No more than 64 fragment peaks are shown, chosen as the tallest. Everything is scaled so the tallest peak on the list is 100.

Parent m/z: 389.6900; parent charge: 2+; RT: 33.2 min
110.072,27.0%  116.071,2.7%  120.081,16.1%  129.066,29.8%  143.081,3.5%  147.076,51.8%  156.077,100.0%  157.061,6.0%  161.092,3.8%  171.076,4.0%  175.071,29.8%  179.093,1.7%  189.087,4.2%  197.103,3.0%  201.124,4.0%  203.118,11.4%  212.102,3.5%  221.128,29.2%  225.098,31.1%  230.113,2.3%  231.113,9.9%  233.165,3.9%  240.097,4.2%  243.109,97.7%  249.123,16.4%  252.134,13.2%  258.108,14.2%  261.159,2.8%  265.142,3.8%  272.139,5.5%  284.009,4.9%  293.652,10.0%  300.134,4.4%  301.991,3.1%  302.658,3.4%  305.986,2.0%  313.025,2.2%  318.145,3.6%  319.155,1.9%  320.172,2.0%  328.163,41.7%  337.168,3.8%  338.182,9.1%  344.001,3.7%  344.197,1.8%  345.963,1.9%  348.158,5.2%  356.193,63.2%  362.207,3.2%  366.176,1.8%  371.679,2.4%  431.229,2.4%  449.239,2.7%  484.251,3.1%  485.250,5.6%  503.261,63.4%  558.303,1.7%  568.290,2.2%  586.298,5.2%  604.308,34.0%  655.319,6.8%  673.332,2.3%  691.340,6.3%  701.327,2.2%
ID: SSTFLSH (firm)
Precursor mass error: -0.3 ppm
Share of listed intensity explained: 80%
From protein: Nucleoporin Nup43 (NUP43, Q8NFH3)
Residues: 308-314
Taxon: Homo sapiens
Marked peaks:
110.072  imm. H
120.081  imm. F
147.076  a(2)
156.077  y(1)
157.061  b(2)-H2O
161.092  internal ST-CO
171.076  internal ST-H2O
175.071  b(2)
189.087  internal ST
201.124  internal LS
221.128  internal TF-CO
225.098  y(2)-H2O
231.113  internal TF-H2O
233.165  internal FL-CO
243.109  y(2)
249.123  internal TF
252.134  y(4)++
258.108  b(3)-H2O
261.159  internal FL
293.652  y(5)-H2O++
302.658  y(5)++
337.168  y(6)-H2O++
338.182  y(3)-H2O
344.197  internal TFL-H2O
356.193  y(3)
362.207  internal TFL
449.239  internal STFL
485.250  y(4)-H2O
503.261  y(4)
586.298  y(5)-H2O
604.308  y(5)
673.332  y(6)-H2O
691.340  y(6)

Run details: The sample derives from Homo sapiens. Fragmentation mode: HCD.